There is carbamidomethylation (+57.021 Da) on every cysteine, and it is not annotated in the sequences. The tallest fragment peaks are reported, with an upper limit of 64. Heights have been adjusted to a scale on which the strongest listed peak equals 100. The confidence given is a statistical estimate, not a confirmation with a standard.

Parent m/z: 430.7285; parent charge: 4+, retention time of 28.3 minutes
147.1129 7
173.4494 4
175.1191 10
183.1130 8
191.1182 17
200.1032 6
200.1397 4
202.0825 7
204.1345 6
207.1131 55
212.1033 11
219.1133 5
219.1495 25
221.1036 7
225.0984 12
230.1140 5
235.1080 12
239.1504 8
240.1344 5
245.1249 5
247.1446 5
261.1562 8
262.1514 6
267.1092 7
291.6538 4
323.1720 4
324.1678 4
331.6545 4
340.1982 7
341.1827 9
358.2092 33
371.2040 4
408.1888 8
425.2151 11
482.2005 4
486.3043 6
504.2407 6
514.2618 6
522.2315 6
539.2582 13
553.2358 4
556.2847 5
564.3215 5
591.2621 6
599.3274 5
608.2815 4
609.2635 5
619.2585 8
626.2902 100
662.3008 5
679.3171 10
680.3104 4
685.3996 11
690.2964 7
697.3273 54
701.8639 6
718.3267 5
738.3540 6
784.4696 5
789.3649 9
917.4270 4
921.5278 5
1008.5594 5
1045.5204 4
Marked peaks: y(1) +K = 147.1129, y(2) +N = 261.1562, y(3) +P = 358.2092, y(4) +K = 486.3043, y(6) +AQ = 685.3996, y(7) +V = 784.4696, y(8) +H = 921.5278, y(9) +S = 1008.5594, y(13)^2+ = 701.8639, b(2) +VF = 247.1446, y(3)-18 = 340.1982, y(3)-17 = 341.1827, a(2) = 219.1495
Top candidate: VFAGAEHSHVAQKPNK [confident]
Monoisotopic mass: 1718.8853 Da; Intensity explained: 20%; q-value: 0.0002; Order not fixed by the main ion series: V1-F2, G4-H7, A11-Q12

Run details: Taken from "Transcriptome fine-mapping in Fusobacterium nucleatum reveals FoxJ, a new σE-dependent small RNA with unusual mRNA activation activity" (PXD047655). In terms of species, the sample is from Fusobacterium nucleatum subsp. nucleatum ATCC 23726. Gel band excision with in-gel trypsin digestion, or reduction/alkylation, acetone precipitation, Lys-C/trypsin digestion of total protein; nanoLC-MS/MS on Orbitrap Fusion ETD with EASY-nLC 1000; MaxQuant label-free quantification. Sample conditions: strain: ATCC 23726; material: cells; genome: NZ_CP028109.1. Protease for the digest: trypsin. Instrument: Orbitrap Fusion (fragmentation by HCD).